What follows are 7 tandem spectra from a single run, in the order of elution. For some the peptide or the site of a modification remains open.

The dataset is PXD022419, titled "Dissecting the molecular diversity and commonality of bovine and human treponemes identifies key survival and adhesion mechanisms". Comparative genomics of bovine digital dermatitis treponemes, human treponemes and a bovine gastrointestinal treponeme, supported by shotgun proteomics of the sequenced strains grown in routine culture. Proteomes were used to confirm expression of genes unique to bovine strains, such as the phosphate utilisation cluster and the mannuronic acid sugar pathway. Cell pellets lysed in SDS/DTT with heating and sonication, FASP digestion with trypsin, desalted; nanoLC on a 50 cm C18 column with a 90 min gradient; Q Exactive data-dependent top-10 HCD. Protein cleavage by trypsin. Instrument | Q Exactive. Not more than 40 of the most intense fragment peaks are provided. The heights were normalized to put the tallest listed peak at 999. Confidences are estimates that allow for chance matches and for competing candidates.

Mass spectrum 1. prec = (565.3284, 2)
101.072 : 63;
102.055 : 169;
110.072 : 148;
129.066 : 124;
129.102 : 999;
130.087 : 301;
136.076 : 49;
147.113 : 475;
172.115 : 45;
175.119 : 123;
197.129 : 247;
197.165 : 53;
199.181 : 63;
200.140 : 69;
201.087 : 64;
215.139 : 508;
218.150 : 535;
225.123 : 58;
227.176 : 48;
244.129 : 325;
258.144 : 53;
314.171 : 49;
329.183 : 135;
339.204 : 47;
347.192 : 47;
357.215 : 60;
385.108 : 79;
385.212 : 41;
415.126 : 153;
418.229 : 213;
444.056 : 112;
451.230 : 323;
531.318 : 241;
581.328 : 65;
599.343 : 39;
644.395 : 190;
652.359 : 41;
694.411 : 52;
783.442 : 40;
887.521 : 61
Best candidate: ELDKIIAEAK [very high]
Chemical formula: C50H88N12O17
Backbone bonds with an ion: 7 of 9
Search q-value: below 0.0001
From protein: Transcription elongation factor GreA (greA, A0A0B7GV08)
Peaks accounted for: 147.113 = y1; 218.150 = y2; 347.192 = y3; 418.229 = y4; 531.318 = y5; 644.395 = y6; 887.521 = y8; 599.343 = b5; 129.102 = y1-H2O; 130.087 = y1-NH3; 200.140 = y2-H2O; 329.183 = y3-H2O; 225.123 = b2-H2O; 581.328 = b5-H2O; 694.411 = b6-H2O; 102.055 = a1; 215.139 = a2; 199.181 = int. II-CO; 201.087 = int. AE; 227.176 = int. II; 244.129 = int. DK; 314.171 = int. IAE; 357.215 = int. LDK

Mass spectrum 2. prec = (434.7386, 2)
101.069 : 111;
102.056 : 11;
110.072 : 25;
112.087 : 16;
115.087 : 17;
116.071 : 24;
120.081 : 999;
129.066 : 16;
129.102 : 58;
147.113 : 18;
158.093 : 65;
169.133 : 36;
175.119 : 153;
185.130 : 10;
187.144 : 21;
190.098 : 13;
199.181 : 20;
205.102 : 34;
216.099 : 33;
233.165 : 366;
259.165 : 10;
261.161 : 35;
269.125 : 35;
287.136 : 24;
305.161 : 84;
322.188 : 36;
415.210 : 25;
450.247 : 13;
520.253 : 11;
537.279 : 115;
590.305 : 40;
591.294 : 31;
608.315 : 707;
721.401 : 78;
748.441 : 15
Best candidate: FIASQFR [very high]
Chemical formula: C41H61N11O10
Backbone bonds with an ion: 6 of 6
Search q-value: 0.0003
Peaks accounted for: 175.119 = y1; 322.188 = y2; 450.247 = y3; 537.279 = y4; 608.315 = y5; 721.401 = y6; 261.161 = b2; 158.093 = y1-NH3; 305.161 = y2-NH3; 520.253 = y4-NH3; 590.305 = y5-H2O; 591.294 = y5-NH3; 233.165 = a2; 185.130 = int. IA; 216.099 = int. SQ; 269.125 = int. ASQ-H2O; 287.136 = int. ASQ; 112.087 = Imm-R-NH3; 120.081 = Imm-F

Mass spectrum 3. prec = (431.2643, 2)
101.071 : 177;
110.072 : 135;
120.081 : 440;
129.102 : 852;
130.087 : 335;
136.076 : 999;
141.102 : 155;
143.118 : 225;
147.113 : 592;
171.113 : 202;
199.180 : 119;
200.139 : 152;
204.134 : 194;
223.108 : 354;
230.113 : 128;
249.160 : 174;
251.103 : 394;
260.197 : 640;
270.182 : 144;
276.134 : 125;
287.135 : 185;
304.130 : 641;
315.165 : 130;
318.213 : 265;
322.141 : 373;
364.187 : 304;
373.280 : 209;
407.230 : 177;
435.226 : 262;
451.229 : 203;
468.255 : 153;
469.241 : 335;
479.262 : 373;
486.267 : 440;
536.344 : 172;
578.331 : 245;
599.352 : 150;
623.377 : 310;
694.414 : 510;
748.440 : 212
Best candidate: IGIVFQGK [very high]
Chemical formula: C41H68N10O10
Backbone bonds with an ion: 6 of 7
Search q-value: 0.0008
From protein: ABC transporter, ATP-binding protein (FUT82_04210, A0A0B7GYK8)
Peaks accounted for: 147.113 = y1; 204.134 = y2; 479.262 = y4; 578.331 = y5; 748.440 = y7; 171.113 = b2; 129.102 = y1-H2O; 130.087 = y1-NH3; 315.165 = y3-NH3; 143.118 = a2; 270.182 = int. GIV; 101.071 = Imm-Q; 120.081 = Imm-F
Likely interfering peptide: KATQGLASYIIK, charge 3, m/z 431.59; its peaks: 200.139 = b2; 260.197 = y2; 373.280 = y3; 486.267 = b5; 536.344 = y4; 599.352 = b6; 623.377 = y5; 694.414 = y6

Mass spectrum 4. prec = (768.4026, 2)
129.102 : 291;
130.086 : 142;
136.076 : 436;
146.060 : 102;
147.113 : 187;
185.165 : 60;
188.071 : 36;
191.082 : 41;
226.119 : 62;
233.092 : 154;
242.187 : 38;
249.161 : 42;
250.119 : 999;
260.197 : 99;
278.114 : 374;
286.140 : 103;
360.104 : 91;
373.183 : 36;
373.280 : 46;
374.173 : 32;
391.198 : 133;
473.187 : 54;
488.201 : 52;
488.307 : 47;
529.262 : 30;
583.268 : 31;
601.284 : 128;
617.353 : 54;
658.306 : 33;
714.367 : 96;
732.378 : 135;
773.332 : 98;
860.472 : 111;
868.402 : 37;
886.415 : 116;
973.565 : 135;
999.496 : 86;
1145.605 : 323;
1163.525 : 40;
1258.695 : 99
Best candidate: NYIGDIKDEDLLK [very high]
Chemical formula: C68H110N16O24
Backbone bonds with an ion: 10 of 12
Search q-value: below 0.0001
From protein: Nucleotide sugar dehydrogenase (wbpA, A0A0B7GPC0)
Peaks accounted for: 147.113 = y1; 260.197 = y2; 373.280 = y3; 488.307 = y4; 617.353 = y5; 732.378 = y6; 860.472 = y7; 973.565 = y8; 1145.605 = y10; 1258.695 = y11; 278.114 = b2; 391.198 = b3; 1163.525 = b10; 129.102 = y1-H2O; 130.086 = y1-NH3; 242.187 = y2-H2O; 714.367 = y6-H2O; 373.183 = b3-H2O; 374.173 = b3-NH3; 250.119 = a2; 286.140 = int. IGD; 360.104 = int. DED; 473.187 = int. DEDL; 488.201 = int. KDED; 136.076 = Imm-Y

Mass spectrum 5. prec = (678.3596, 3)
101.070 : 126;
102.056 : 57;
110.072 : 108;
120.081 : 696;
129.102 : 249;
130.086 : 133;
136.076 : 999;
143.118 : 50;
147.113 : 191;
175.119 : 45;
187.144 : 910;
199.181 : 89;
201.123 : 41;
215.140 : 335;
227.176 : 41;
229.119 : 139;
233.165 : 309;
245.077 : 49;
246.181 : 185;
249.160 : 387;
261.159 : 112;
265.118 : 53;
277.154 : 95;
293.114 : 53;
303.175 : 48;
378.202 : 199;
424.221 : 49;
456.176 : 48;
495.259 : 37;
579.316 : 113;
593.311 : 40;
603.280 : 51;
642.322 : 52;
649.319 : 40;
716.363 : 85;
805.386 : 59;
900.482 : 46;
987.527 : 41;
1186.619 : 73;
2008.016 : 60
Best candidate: TLYILDEPTTGLHFADVK [high]
Chemical formula: C94H145N21O29
Backbone bonds with an ion: 8 of 17
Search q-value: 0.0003
Peaks accounted for: 147.113 = y1; 246.181 = y2; 579.316 = y5; 716.363 = y6; 987.527 = y9; 593.311 = y11 2+; 215.140 = b2; 378.202 = b3; 129.102 = y1-H2O; 130.086 = y1-NH3; 649.319 = y12-NH3 2+; 187.144 = a2; 199.181 = int. IL-CO; 201.123 = int. LD-CO; 227.176 = int. IL; 229.119 = int. LD; 245.077 = int. DE; 249.160 = int. LY-CO; 277.154 = int. LY; 102.056 = Imm-E; 110.072 = Imm-H; 120.081 = Imm-F; 136.076 = Imm-Y

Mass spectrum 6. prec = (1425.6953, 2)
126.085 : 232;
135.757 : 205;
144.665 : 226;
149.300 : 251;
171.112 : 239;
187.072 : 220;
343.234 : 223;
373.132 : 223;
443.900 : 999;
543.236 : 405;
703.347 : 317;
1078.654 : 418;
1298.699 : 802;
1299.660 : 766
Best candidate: AVADGEMSIGLTYEDPSVSLEQSGAPVK [low]
Peaks accounted for: 343.234 = y3; 1298.699 = y13; 171.112 = b2; 543.236 = b6; 373.132 = int. ADGE

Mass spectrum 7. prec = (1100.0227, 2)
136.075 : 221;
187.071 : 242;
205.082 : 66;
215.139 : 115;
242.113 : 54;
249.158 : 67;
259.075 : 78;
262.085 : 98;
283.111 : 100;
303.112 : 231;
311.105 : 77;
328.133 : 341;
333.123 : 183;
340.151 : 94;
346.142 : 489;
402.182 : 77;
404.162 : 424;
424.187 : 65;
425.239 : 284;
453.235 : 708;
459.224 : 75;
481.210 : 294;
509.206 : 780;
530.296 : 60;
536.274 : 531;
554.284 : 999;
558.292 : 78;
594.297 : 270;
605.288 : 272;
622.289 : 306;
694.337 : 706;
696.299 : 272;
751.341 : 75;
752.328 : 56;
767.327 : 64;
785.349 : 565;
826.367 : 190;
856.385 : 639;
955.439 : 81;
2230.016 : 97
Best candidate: (pyro)-QDLITC(cam)AAVYAALPTM(ox)YIEG [high]
Chemical formula: C98H151N21O32S2
Backbone bonds with an ion: 7 of 19
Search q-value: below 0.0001
From protein: Putative peptidase (ygeY, A0A0B7GUD4)
Peaks accounted for: 205.082 = y2; 826.367 = y7; 340.151 = b3; 453.235 = b4; 554.284 = b5; 785.349 = b7; 856.385 = b8; 187.071 = y2-H2O; 536.274 = b5-H2O; 696.299 = b6-H2O; 425.239 = a4; 215.139 = int. IT; 262.085 = int. TC(cam); 283.111 = int. M(ox)Y-CO; 303.112 = int. C(cam)AA; 311.105 = int. M(ox)Y; 328.133 = int. PTM(ox)-H2O; 333.123 = int. TC(cam)A; 346.142 = int. PTM(ox); 402.182 = int. C(cam)AAV; 404.162 = int. TC(cam)AA; 459.224 = int. LPTM(ox); 509.206 = int. PTM(ox)Y; 622.289 = int. PTM(ox)YI; 136.075 = Imm-Y